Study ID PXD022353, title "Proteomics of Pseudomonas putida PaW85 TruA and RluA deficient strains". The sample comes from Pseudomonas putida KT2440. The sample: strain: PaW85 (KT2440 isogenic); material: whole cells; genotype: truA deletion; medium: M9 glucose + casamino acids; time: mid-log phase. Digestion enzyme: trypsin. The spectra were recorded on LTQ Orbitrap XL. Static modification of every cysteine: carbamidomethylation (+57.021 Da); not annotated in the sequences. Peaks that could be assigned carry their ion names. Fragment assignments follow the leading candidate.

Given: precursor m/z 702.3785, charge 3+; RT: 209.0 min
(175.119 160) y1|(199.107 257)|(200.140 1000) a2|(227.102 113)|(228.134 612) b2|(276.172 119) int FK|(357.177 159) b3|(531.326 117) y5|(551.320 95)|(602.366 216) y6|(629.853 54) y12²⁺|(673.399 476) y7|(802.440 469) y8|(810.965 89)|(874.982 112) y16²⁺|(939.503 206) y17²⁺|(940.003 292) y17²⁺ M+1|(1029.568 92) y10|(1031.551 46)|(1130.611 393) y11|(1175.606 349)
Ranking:
1. NLEETIFKTNLEAATAIAR, probability 0.99
Modified residues: none
Calculated mass: 2104.1164 Da
Error: -1.3 ppm
Explained intensity: 83%
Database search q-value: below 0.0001
Species: Pseudomonas putida
Precursor neutral mass: 2104.114 Da
Residues whose order the peaks leave open: N1-L2, E4-F7, N10-L11, T15-A18